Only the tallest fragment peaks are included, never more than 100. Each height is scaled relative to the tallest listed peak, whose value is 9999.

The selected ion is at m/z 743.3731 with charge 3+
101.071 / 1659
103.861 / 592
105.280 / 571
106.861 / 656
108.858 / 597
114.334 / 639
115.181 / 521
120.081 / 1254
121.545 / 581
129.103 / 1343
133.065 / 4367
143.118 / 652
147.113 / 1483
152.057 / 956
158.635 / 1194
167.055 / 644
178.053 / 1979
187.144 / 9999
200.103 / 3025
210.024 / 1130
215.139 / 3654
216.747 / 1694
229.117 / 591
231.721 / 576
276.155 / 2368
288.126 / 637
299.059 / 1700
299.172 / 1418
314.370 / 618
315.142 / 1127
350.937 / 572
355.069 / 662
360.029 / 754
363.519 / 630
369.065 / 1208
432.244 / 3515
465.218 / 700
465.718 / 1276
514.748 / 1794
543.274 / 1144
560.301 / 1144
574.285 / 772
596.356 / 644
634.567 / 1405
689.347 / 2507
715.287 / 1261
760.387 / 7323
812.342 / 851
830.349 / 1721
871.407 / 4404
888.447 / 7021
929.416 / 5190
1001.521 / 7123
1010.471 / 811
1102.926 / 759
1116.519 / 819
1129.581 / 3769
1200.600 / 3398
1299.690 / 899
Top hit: TLDDDAAAGVVAQLQAEQGVEK
Est. probability: 99%
Mods: none
Elemental formula: C93H154N26O37
Monoisotopic mass: 2227.0968 Da
Error: +0.3 ppm
Explained intensity: 68%
Backbone bonds with an ion: 13 of 21
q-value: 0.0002
From protein: Cell division protein FtsX (ftsX, P0AC30)
Organism: Escherichia coli
Neutral mass: 2227.097 Da
Stretches of unproven order: T1-L2, D3-G9, G19-V20
What each peak is: 101.071 = imm. Q, 129.103 = y1-H2O, 147.113 = y1, 187.144 = a2, 200.103 = internal AQ, 215.139 = b2, 229.117 = internal LD, 276.155 = y2, 299.172 = internal VAQ, 432.244 = y4, 543.274 = y5-NH3, 560.301 = y5, 689.347 = y6, 760.387 = y7, 812.342 = b9-H2O, 830.349 = b9, 871.407 = y8-NH3, 888.447 = y8, 929.416 = b10, 1001.521 = y9, 1010.471 = b11-H2O, 1129.581 = y10, 1200.600 = y11, 1299.690 = y12

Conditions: The sample was prepared from Escherichia coli. Sample conditions: strain: chi1488 (minicell-producing); material: minicells (cell poles); extract: anti-GFP pull-down of MS2-GFP-bound RNA, on-bead tryptic digest. The digest was prepared with trypsin. Acquisition was done on Q Exactive Plus. Fragment m/z values are singly charged equivalents where a charge could be assigned, and as recorded otherwise.